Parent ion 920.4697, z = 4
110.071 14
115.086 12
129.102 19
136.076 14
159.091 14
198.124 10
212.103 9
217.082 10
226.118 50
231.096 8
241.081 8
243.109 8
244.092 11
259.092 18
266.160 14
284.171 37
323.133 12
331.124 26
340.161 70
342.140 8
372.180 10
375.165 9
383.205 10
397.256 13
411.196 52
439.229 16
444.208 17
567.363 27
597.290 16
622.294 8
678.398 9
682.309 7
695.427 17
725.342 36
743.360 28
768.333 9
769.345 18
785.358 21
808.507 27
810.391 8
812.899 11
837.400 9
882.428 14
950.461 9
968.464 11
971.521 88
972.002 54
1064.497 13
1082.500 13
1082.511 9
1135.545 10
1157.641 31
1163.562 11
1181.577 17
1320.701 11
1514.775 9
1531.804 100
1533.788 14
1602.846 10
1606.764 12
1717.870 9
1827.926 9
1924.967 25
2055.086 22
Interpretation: EEIKDQPQNVSENLLPQNAPNYWYLQGLIHK (99%)
PTMs: none | Molecular formula: C166H252N44O51 | Order not fixed by the main ion series: K4-Q6, P7-Q8, S11-L14, P16-N18, P20-N21, W23-Y24, G27-L28, H30-K31
Ion assignments: imm(H) 110.071, y1-H2O 129.102, imm(Y) 136.076, imm(W) 159.091, QP-CO internal 198.124, PN internal 212.103, SE internal 217.082, QP internal 226.118, a2 231.096, b2-H2O 241.081, QN internal 243.109, DQ internal 244.092, b2 259.092, y2-H2O 266.160, y2 284.171, SEN internal 331.124, PQN internal 340.161, b3 372.180, PNY internal 375.165, y3 397.256, PQNA internal 411.196, PQNV internal 439.229, SENL internal 444.208, y5 567.363, b5-H2O 597.290, PQNAPN internal 622.294, y6-NH3 678.398, y6 695.427, b6-H2O 725.342, b6 743.360, y7 808.507, b14^2+ 812.899, PNYWYL internal 837.400, b8-H2O 950.461, b8 968.464, y16^2+ 971.521, b9-H2O 1064.497, b9 1082.511, y9 1157.641, b10-H2O 1163.562, b10 1181.577, y10 1320.701, y12-NH3 1514.775, y12 1531.804, y13 1602.846, b14-H2O 1606.764, y15-NH3 1827.926, y16-NH3 1924.967, y17 2055.086

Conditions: Sample details: material: cells. Proteins were subjected to digestion with trypsin. Spectrometer: Orbitrap Fusion Lumos.